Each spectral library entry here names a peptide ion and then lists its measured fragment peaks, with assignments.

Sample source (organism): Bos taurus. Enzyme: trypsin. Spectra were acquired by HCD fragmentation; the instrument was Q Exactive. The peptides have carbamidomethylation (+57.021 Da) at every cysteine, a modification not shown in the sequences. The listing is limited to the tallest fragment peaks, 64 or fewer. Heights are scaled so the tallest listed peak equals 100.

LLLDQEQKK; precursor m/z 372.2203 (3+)
888.471 9 y7
775.395 47 y6
692.261 10
660.371 17 y5
650.826 10
643.340 9 y5-17
632.341 100
615.408 18
597.405 14
569.410 9
568.346 15
561.298 32
543.333 37
542.329 16
502.326 18
501.285 14 y8(2+)
485.309 63
484.325 22
470.247 10
444.742 50 y7(2+)
388.200 22 y6(2+)
374.209 16
363.741 17
357.068 21
356.070 40
355.179 8
355.070 21
345.192 38
341.218 31
330.685 11 y5(2+)
327.180 10
322.175 11 y5-17(2+)
287.007 10
286.009 22
285.011 14
261.127 48
260.197 24
258.144 9 y4-17(2+)
244.165 13
244.099 9
242.113 10
240.134 9
229.118 9
227.176 20 b2
227.081 20
226.119 22
217.048 21
216.134 19
215.082 10
201.123 25
199.180 69 a2
197.129 14
187.144 9
185.128 14
183.112 9
180.102 52
175.119 16
173.128 44
170.060 26
169.133 10
159.113 35
157.134 21
147.113 52 y1
142.086 16
How sure: confident, 99%

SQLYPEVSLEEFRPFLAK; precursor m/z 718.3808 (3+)
1444.749 3
1435.793 6 y12
1336.726 18 y11
1249.696 9 y10
1223.620 7
1136.609 15 y9
1135.581 3
1134.661 3
1118.553 4
1092.581 3
1087.550 5
1007.548 8
969.521 12 y16(2+)
963.467 4
945.505 5
944.499 3
919.447 3
912.980 27 y15(2+)
904.491 5
903.484 3
878.514 7
877.456 4
870.419 5
831.448 100 y14(2+)
823.457 4
822.938 4 y14-17(2+)
822.469 6
790.416 6
789.400 3
783.414 5 y13(2+) iso1
782.918 5 y13(2+)
731.455 3 y6
709.369 3
668.866 5 y11(2+)
575.357 6 y5
569.251 5
567.840 3
554.968 4
554.636 3
470.331 5
464.249 3
413.202 4 internal PEVS
390.166 4 internal YPE
329.181 45 b3
326.171 11 internal PEV
312.154 7 b3-17
303.988 7
260.197 4
249.160 7
229.118 6 internal EV
228.134 4
227.102 20 internal PE
218.150 7 y2
216.098 89 b2
213.159 7
201.123 6 y2-17
199.107 7 internal PE-28
199.071 8 b2-17
187.108 4 internal VS
186.125 3
185.164 8
181.060 11
159.113 4 internal VS-28
147.113 9 y1
How sure: confident, 99%

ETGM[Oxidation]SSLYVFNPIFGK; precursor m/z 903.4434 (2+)
1371.736 26 y12
1290.670 18
1289.664 17
1284.708 20 y11
1276.608 13
1197.648 29
1169.523 19
1169.041 22
1163.517 46
1161.547 12
1160.521 18
1104.995 27
1104.563 61
1103.577 34
1084.579 63 y9
1068.997 21
1034.477 17
1011.966 16
974.536 30
955.426 53
942.443 11
921.520 46 y8
898.410 24
897.922 18
890.882 13
867.356 12 b8-18
822.454 47 y7
806.418 14
804.425 55
792.399 27
782.897 18
777.349 13
776.849 12
719.335 34
705.360 18
704.300 15 b7-18
696.329 17
689.399 100
686.284 16
679.312 16
675.385 26 y6
650.336 16
627.311 12
561.340 68 y5
555.185 14
535.312 22
504.176 16 b5-18
493.277 22
417.143 31 b4-18
351.203 35 y3
346.209 15
328.187 34
325.151 14
316.152 11
303.985 20
229.118 12
226.119 12
213.160 14
204.134 22 y2
197.129 12
187.107 19 y2-17
185.165 20
175.118 19
147.113 16 y1
How sure: confident, 99%